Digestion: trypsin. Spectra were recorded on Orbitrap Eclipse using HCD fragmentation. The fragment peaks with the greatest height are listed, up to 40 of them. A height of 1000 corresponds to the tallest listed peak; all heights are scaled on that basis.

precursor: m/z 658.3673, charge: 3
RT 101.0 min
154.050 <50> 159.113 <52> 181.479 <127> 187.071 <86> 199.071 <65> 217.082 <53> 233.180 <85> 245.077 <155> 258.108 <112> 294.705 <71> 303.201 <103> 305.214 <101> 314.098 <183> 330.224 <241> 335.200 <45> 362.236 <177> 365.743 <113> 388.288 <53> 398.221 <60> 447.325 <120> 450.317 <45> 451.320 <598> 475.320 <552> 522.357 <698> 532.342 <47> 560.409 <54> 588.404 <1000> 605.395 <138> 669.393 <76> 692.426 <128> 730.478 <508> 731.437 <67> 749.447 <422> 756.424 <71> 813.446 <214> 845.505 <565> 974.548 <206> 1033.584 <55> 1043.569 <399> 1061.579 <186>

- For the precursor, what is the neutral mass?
  The calculation (m/z − 1.00728) × 3 returns 1972.080 Da.

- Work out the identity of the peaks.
  451.320 is y1; 522.357 is y2; 669.393 is y3; 335.200 is y3^2; 756.424 is y4; 813.446 is y5; 362.236 is b1; 475.320 is b2; 588.404 is b3; 730.478 is b5; 845.505 is b6; 974.548 is b7; 1061.579 is b8; 605.395 is y3-64; 303.201 is y3-64^2; 692.426 is y4-64; 749.447 is y5-64; 398.221 is y5-18^2; 1043.569 is b8-18; 447.325 is a2; 560.409 is a3; 1033.584 is a8; 187.071 is int. AD; 199.071 is int. ES-18; 217.082 is int. ES; 245.077 is int. DE; 258.108 is int. AAD; 305.214 is tag ion

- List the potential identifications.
  [+304.2071]-GILAADESVGSM[+15.9949]AK[+304.2071]
Match probability: 99%

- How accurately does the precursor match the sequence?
  Calculation gives m/z 658.3672, hence an error of +0.2 ppm.

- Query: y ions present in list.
  y1, y2, y3, y4 and y5.

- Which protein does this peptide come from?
  Fructose-bisphosphate aldolase C (ALDOC, P09972, Homo sapiens), residues 29 to 42 (other genes whose proteins hold it: 1).

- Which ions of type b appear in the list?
  b1, b2, b3, b5, b6, b7 and b8.